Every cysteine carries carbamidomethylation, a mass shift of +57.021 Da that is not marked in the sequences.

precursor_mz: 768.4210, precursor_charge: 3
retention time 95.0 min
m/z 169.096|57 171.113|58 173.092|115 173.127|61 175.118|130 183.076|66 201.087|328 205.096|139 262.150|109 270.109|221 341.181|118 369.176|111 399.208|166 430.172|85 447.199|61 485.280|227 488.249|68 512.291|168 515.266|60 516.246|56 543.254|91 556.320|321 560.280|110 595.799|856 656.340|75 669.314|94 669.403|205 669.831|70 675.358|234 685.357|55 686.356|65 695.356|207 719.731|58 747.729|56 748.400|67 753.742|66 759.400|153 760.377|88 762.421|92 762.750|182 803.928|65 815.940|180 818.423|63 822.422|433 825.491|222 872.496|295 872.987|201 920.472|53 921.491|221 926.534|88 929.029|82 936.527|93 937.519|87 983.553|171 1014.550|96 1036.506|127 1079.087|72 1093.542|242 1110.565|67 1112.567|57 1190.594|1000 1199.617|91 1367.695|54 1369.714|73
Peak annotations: y1 = 175.118; y5 = 485.280; y6 = 556.320; y7 = 669.403; y9 = 825.491; y10 = 926.534; y11 = 983.553; y15 2+ = 695.356; y16 2+ = 759.400; y17 2+ = 815.940; y18 2+ = 872.496; y19 2+ = 929.029; y21 2+ = 1014.550; b2 = 205.096; b5 = 447.199; b6 = 560.280; y15-H2O 2+ = 686.356; b5-NH3 = 430.172; b6-NH3 = 543.254; b7-NH3 = 656.340; precursor-H2O 3+ = 762.421; precursor-NH3 3+ = 762.750
Top candidate: FGAGNILLKPASEGTGVIAGGPVR + a sodium ion in place of a proton (+21.982 Da) (site open)
Estimated confidence: 0.90
Could also be: none in contention
From protein: Small ribosomal subunit protein uS5 (rpsE, A0ABM5M3T8) | Protein positions: 89-112 | Protein's organism: Bacillus atrophaeus | Measured neutral mass: 2302.241 Da

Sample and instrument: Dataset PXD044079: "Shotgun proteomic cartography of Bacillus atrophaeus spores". Species: Bacillus atrophaeus ATCC 9372. Recorded for this sample: strain: ATCC 9372; material: spores; extract: SDS-PAGE single band, trypsin digest. The peptides come from proteins digested with trypsin. Run on Q Exactive HF.